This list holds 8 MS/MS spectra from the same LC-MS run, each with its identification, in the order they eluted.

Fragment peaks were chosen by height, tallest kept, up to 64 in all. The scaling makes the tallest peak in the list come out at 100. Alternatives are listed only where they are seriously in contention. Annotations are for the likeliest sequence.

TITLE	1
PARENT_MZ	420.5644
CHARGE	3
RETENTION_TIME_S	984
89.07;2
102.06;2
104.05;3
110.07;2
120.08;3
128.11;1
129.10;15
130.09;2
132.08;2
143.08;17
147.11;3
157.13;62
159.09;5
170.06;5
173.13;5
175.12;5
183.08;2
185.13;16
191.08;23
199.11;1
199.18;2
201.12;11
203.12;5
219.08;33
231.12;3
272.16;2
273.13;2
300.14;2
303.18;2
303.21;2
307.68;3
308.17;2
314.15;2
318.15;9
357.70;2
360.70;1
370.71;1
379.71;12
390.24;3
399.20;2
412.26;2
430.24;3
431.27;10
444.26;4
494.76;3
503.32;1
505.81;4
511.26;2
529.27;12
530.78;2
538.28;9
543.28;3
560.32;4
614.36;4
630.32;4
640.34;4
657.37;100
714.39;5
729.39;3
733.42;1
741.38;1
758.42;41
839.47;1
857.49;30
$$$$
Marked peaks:
102.06,imm. E
104.05,imm. M
129.10,y1-H2O
130.09,y1-NH3
147.11,y1
157.13,a2
173.13,int(LS-CO)
185.13,b2
191.08,int(SM-CO)
199.11,int(TP)
201.12,int(LS)
203.12,int(MV-CO)
219.08,int(SM)
231.12,int(MV)
272.16,b3
300.14,int(SMV-H2O)
303.21,y2
318.15,int(SMV)
370.71,y6-H2O++
379.71,y6++
431.27,y3
494.76,y8++
511.26,int(PEQR)
529.27,y9-H2O++
538.28,y9++
560.32,y4
640.34,y5-NH3
657.37,y5
741.38,y6-NH3
758.42,y6
839.47,y7-H2O
857.49,y7
Leading candidate: ALSMVTPEQRK (0.99)
Mods: none
Precursor neutral mass: 1258.671 Da

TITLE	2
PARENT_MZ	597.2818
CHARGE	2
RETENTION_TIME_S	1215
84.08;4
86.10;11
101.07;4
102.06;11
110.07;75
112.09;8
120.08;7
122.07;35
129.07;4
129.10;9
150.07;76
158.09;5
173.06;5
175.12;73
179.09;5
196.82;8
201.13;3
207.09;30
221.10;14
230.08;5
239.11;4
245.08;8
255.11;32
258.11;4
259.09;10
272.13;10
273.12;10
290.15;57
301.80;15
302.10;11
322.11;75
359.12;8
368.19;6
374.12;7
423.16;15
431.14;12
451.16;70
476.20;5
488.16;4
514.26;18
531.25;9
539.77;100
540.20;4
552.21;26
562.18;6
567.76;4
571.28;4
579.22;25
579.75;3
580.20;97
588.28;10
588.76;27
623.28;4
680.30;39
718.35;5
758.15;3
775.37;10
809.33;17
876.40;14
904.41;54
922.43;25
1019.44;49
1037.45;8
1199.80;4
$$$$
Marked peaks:
86.10,imm. L/I
102.06,imm. E
112.09,imm. R-NH3
120.08,imm. F
158.09,y1-NH3
175.12,y1
245.08,int(ED)
255.11,b2-NH3
272.13,b2
273.12,y2-NH3
290.15,y2
302.10,int(GED)
368.19,b3-NH3
476.20,y4
514.26,b4
531.25,y9-NH3++
539.77,y9++
571.28,b5
588.28,precursor-H2O++
588.76,precursor-NH3++
623.28,y5
680.30,y6
718.35,b6
775.37,b7
809.33,y7
904.41,b8
922.43,y8
1019.44,b9
Leading candidate: DRLEGFGEDR (0.99)
Mods: none
Precursor neutral mass: 1192.549 Da

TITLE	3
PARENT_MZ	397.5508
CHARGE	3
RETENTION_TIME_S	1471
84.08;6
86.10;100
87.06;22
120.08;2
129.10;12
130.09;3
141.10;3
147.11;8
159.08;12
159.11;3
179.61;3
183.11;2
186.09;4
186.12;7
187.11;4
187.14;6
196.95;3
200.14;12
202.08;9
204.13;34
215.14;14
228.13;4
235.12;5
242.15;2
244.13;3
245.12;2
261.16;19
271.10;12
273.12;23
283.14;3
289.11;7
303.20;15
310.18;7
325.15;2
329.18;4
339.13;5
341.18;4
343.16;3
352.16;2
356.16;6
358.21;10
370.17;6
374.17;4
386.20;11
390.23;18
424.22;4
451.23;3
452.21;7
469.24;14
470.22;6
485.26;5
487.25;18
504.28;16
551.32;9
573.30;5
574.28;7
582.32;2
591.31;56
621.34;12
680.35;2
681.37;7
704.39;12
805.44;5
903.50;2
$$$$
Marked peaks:
84.08,imm. K-NH3
86.10,imm. L/I
87.06,imm. N
129.10,y1-H2O
130.09,y1-NH3
147.11,y1
159.08,b2
186.09,int(AN)
186.12,y2-H2O
187.11,y2-NH3
187.14,int(IT-CO)
200.14,int(NI-CO)
202.08,int(SN)
204.13,y2
215.14,int(IT)
228.13,int(NI)
245.12,a3
271.10,int(SNS-H2O)
273.12,b3
289.11,int(SNS)
303.20,y3
329.18,int(NIT)
358.21,a4
386.20,b4
390.23,y4
469.24,b5-H2O
470.22,b5-NH3
487.25,b5
504.28,y5
573.30,y6-H2O
574.28,y6-NH3
582.32,b6-H2O
591.31,y6
704.39,y7
805.44,y8
Leading candidate: SANITISNSVGK (0.99)
Mods: none
Precursor neutral mass: 1189.631 Da

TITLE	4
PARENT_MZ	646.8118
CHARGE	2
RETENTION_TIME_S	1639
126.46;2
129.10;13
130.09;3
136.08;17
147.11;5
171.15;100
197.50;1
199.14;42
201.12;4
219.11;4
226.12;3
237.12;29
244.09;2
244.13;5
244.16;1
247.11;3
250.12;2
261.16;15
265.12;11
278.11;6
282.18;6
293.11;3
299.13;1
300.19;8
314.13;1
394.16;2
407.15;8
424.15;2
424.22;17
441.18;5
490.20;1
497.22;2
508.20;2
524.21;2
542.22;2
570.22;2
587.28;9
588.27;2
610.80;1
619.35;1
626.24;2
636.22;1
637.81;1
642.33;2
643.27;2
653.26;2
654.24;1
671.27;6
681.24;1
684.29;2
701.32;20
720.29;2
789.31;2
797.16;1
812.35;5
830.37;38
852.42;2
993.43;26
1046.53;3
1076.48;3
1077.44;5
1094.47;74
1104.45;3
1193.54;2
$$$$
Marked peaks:
129.10,y1-H2O
130.09,y1-NH3
136.08,imm. Y
147.11,y1
171.15,a2
199.14,b2
201.12,int(VT)
237.12,int(TY-CO)
244.09,int(EN)
244.13,y2-NH3
247.11,int(TY-H2O)
250.12,int(NY-CO)
261.16,y2
265.12,int(TY)
278.11,int(NY)
282.18,b3-H2O
293.11,int(YE)
300.19,b3
394.16,int(TYE)
424.22,y3
441.18,int(NYY)
497.22,y7++
508.20,int(TYEN)
570.22,int(YENY)
587.28,y4
588.27,y9-H2O++
637.81,precursor-H2O++
701.32,y5
812.35,y6-H2O
830.37,y6
993.43,y7
1077.44,y8-NH3
1094.47,y8
1193.54,y9
Leading candidate: VVTYENYYNK (0.99)
Mods: none
Precursor neutral mass: 1291.609 Da

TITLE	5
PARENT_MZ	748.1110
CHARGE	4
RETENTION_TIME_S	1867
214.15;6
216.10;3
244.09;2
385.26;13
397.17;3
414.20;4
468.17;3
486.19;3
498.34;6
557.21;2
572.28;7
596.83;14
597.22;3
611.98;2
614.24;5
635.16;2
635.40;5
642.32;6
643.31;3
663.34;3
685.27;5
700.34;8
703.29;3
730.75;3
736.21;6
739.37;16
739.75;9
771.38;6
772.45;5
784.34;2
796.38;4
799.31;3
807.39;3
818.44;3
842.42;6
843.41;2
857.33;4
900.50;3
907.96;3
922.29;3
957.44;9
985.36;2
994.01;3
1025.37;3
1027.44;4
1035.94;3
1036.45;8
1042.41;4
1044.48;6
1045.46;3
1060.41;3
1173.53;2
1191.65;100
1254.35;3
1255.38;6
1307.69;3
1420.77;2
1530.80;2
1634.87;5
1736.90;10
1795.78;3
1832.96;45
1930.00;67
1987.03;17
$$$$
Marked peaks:
216.10,b2
244.09,int(GEG)
385.26,y3
414.20,int(PTSQ)
486.19,b5-NH3
498.34,y4
614.24,b6-H2O
635.40,y5
685.27,b7-H2O
703.29,b7
772.45,y6
799.31,b8-H2O
857.33,b9-NH3
900.50,y7
907.96,y16-H2O++
994.01,y18++
1036.45,b21-H2O++
1042.41,b11-H2O
1045.46,b21++
1060.41,b11
1191.65,y10
1530.80,y13-NH3
1634.87,y14
1832.96,y16
1930.00,y17
1987.03,y18
Leading candidate: QSGETEANGEGPPTSQLDPGHQHHLPLR (0.90)
Mods: none
Precursor neutral mass: 2988.415 Da
Looks chimeric with: ATSGMGSHAGVNESDAAQSFYR, charge 3, m/z 748.33; its peaks: y4 572.28, y5 700.34, y6 771.38, y7 842.42, y8 957.44, y9 1044.48

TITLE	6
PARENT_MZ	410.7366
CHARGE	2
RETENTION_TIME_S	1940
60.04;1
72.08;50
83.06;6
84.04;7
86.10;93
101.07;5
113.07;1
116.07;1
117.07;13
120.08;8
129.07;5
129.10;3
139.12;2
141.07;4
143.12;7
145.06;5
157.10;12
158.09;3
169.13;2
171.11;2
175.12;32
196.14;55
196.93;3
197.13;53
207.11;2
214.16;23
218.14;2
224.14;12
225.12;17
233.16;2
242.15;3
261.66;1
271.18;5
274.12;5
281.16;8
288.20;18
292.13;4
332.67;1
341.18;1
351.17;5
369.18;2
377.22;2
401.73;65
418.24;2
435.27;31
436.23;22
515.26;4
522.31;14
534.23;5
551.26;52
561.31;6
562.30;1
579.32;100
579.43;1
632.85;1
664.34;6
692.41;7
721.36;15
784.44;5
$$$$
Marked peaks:
60.04,imm. S
84.04,imm. Q-NH3
86.10,imm. L/I
101.07,a1
117.07,int(GS-CO)
120.08,imm. F
143.12,int(LG-CO)
145.06,int(GS)
158.09,y1-NH3
171.11,int(LG)
175.12,y1
214.16,a2
224.14,b2-H2O
225.12,b2-NH3
242.15,b2
261.66,y4++
271.18,a3
274.12,int(GSF-H2O)
281.16,b3-H2O
288.20,y2
292.13,int(GSF)
369.18,b4-NH3
401.73,precursor-H2O++
418.24,y3-NH3
435.27,y3
515.26,b5-H2O
522.31,y4
561.31,y5-H2O
562.30,y5-NH3
579.32,y5
692.41,y6
Leading candidate: QLGSFIR (0.99)
Mods: none
Precursor neutral mass: 819.459 Da

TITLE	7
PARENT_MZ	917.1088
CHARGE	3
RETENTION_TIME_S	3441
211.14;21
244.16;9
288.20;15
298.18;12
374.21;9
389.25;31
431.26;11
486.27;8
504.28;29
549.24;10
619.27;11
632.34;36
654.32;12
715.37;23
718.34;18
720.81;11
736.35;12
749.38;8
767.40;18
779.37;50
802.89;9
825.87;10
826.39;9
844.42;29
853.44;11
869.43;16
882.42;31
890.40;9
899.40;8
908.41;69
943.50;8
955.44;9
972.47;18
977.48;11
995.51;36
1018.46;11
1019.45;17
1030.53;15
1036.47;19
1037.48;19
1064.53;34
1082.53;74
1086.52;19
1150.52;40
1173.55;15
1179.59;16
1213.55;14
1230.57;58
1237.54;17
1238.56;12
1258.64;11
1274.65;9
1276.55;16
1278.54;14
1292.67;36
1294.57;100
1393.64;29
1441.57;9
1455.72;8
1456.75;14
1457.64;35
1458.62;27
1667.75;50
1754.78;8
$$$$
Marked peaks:
211.14,int(PL)
288.20,y2
298.18,int(LSP)
374.21,int(PLY)
389.25,y3
486.27,y4-H2O
504.28,y4
619.27,y10++
632.34,y5
654.32,b6
715.37,y6-CH4SO
720.81,y12-NH3++
749.38,b7-H2O
767.40,b7
779.37,y6
825.87,y14-NH3++
844.42,y7-CH4SO
882.42,b8
890.40,y7-H2O
908.41,y7
972.47,y8-CH4SO
977.48,b9-H2O
995.51,b9
1018.46,y8-H2O
1019.45,y8-NH3
1036.47,y8
1064.53,b10-H2O
1082.53,b10
1086.52,y9-CH4SO
1150.52,y9
1173.55,y20++
1179.59,b11
1230.57,y11-CH4SO
1237.54,y10
1274.65,b12-H2O
1276.55,y11-H2O
1292.67,b12
1294.57,y11
1393.64,y12-CH4SO
1457.64,y12
1667.75,y14
Leading candidate: SKTSSYLDLSPLYGSNQEM[Oxidation]QDTIR (0.99)
Mods: oxidation on M19
Precursor neutral mass: 2748.305 Da

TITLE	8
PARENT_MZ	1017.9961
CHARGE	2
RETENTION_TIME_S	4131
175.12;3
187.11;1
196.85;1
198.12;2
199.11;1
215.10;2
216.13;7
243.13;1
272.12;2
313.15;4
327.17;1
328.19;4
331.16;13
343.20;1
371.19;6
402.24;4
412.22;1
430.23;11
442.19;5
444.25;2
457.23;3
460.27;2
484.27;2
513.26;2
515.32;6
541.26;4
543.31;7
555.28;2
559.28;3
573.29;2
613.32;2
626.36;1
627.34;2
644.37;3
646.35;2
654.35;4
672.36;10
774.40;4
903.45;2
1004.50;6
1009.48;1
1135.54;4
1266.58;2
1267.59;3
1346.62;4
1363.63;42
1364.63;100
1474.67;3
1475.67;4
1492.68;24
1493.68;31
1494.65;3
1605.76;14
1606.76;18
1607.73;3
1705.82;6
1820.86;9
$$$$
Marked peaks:
175.12,y1
187.11,int(DV-CO)
198.12,b2-H2O
199.11,b2-NH3
215.10,int(DV)
216.13,b2
243.13,int(IE)
313.15,b3-H2O
328.19,int(DVI)
331.16,b3
343.20,int(KDV)
402.24,a4
412.22,b4-H2O
430.23,b4
457.23,int(DVIE)
460.27,y3
515.32,a5
543.31,b5
646.35,y4
654.35,b6-H2O
672.36,b6
774.40,y5
903.45,y6
1004.50,y7
1009.48,precursor-NH3++
1135.54,y8
1266.58,y9
1267.59,y9 isotope
1363.63,y10
1474.67,y11-H2O
1475.67,y11-H2O isotope
1492.68,y11
1493.68,y11 isotope
1605.76,y12
1606.76,y12 isotope
Leading candidate: SKDVIEPMMTEQWWVR (0.99)
Mods: none
Precursor neutral mass: 2033.978 Da

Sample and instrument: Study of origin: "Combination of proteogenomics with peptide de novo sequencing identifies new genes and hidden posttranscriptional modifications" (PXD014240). The analysed material came from Sordaria macrospora. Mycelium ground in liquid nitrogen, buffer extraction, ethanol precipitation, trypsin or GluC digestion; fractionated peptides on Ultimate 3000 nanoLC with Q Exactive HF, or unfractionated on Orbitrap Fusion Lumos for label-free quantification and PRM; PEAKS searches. Enzyme used for proteolysis: trypsin.